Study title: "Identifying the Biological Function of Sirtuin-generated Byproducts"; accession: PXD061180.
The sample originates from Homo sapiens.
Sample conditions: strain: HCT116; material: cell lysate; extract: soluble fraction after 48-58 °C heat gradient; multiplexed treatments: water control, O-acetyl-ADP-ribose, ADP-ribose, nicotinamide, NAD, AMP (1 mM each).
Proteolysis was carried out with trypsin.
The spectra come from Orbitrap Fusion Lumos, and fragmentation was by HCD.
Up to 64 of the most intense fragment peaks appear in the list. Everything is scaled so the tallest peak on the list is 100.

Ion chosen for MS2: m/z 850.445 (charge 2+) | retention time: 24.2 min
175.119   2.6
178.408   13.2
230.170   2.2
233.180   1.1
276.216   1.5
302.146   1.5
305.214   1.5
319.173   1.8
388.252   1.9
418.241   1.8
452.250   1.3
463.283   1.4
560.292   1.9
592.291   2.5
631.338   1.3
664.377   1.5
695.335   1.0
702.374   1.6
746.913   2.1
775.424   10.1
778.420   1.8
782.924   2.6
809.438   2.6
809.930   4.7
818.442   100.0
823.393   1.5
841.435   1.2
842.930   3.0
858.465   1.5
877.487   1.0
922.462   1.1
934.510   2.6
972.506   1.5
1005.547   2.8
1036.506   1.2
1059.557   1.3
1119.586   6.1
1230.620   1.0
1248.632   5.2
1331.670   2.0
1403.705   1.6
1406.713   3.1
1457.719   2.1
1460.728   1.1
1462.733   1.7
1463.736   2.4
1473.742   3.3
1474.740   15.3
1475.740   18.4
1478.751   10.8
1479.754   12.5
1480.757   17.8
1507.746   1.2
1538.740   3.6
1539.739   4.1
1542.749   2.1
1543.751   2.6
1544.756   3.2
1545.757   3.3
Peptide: (+304.21)-M(+15.99)ENAGVNFVVSGR
Posterior probability: 90%
Modified residues: a TMTpro tag on the N-terminus and oxidation on M1; Molecular formula: C66[13C]7H119N19[15N]2O23S; Theoretical neutral mass: 1698.8684 Da; Intensity explained: 47%; Neutral mass: 1698.875 Da
Identified fragments:
m/z 175.119: y1 +R
m/z 319.173: y3 +SG
m/z 418.241: y4 +V
m/z 664.377: y6 +FV
m/z 778.420: y7 +N
m/z 877.487: y8 +V
m/z 934.510: y9 +G
m/z 1005.547: y10 +A
m/z 1119.586: y11 +N
m/z 1248.632: y12 +E
m/z 452.250: b1 +(+304.21)-M(+15.99)
m/z 695.335: b3 +EN
m/z 823.393: b5 +AG
m/z 922.462: b6 +V
m/z 1036.506: b7 +N
m/z 302.146: y3-17
m/z 1230.620: y12-18
m/z 631.338: b3-64
m/z 702.374: b4-64
m/z 858.465: b6-64
m/z 972.506: b7-64
m/z 1507.746: b12-18
m/z 818.442: precursor-64^2
m/z 841.435: precursor-18^2
m/z 305.214: whole tag